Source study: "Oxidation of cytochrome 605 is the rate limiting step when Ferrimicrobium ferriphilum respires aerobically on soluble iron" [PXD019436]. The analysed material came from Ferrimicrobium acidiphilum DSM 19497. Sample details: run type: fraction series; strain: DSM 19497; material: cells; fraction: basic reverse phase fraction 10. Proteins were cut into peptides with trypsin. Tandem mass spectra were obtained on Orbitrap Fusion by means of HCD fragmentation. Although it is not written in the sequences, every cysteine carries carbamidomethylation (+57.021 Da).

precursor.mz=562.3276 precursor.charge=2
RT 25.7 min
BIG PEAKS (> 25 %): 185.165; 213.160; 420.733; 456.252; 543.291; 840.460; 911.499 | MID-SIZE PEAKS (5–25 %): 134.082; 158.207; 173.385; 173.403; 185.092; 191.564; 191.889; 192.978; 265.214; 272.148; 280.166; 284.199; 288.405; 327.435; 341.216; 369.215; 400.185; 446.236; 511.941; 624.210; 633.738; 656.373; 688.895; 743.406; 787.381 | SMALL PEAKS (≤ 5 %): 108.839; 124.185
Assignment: LVAPSLPPSSR
Match confidence: 0.99
Modified residues: none
Formula: C50H86N14O15
Calculated monoisotopic mass: 1122.6397 Da
Mass error: +0.8 ppm
Share of listed intensity explained: 76%
Cleavages seen: 6 of 10
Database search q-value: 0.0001
Neutral mass: 1122.641 Da
Peptide ends: one end was not made by the enzyme
Order taken from the database: L1-V2, P8-R11
Annotated peaks: 185.09 [int(PS)], 185.17 [a2], 213.16 [b2], 272.15 [y5(2+)], 284.20 [b3], 369.22 [int(APSL)], 420.73 [y8(2+)], 446.24 [y4], 456.25 [y9(2+)], 543.29 [y5], 656.37 [y6], 743.41 [y7], 840.46 [y8], 911.50 [y9]